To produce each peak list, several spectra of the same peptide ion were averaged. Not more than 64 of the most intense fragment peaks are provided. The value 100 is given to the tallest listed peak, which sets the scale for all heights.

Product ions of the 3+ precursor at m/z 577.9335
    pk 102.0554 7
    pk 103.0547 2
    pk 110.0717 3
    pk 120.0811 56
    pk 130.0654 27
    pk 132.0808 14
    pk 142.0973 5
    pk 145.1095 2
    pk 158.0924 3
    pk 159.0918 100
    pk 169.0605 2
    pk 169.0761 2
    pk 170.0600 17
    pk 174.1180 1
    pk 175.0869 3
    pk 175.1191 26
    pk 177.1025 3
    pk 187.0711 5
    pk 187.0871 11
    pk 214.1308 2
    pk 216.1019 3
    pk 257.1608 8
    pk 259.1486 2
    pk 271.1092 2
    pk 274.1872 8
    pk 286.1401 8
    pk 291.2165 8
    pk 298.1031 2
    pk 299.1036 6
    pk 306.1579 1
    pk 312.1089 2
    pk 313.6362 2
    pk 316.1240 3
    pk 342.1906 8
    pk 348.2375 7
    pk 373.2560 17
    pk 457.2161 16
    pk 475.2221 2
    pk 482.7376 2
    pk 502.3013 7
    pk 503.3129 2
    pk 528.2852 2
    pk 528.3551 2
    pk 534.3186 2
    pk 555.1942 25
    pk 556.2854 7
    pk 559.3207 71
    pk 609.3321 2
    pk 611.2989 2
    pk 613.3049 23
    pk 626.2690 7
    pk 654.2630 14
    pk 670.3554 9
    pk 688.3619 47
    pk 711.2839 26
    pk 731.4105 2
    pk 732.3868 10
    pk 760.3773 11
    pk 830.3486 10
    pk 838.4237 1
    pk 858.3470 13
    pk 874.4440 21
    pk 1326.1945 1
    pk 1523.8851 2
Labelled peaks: 102.0554 = Imm-E | 120.0811 = Imm-F | 145.1095 = whole tag | 158.0924 = y1-NH3 | 159.0918 = Imm-W | 169.0605 = int(EG-H2O) | 175.1191 = y1 | 187.0711 = int(EG) | 257.1608 = y2-NH3 | 274.1872 = y2 | 286.1401 = int(GEV) | 312.1089 = b1 | 316.1240 = int(WE) | 342.1906 = b2-H3PO4 | 373.2560 = y3 | 457.2161 = b3-H3PO4 | 502.3013 = y4 | 503.3129 = y4 13C | 555.1942 = b3 | 556.2854 = b4-H3PO4 | 559.3207 = y5 | 613.3049 = b5-H3PO4 | 626.2690 = a4 | 654.2630 = b4 | 670.3554 = y6-H2O | 688.3619 = y6 | 711.2839 = b5 | 760.3773 = b6-H3PO4 | 830.3486 = a6 | 858.3470 = b6 | 874.4440 = y7
ID: (itraq4)-S(ph)QDVGFWEGEVVR
Assignment confidence: confident
Theoretical neutral mass: 1730.7787 Da
Explained intensity: 79%
Cleavages seen: 11 of 12
Protein: LIM domain and actin-binding protein 1 (Lima1, Q9ERG0)
Stretches of unproven order: Q2-D3

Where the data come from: Material from Mus musculus was analysed. The data were collected using HCD fragmentation.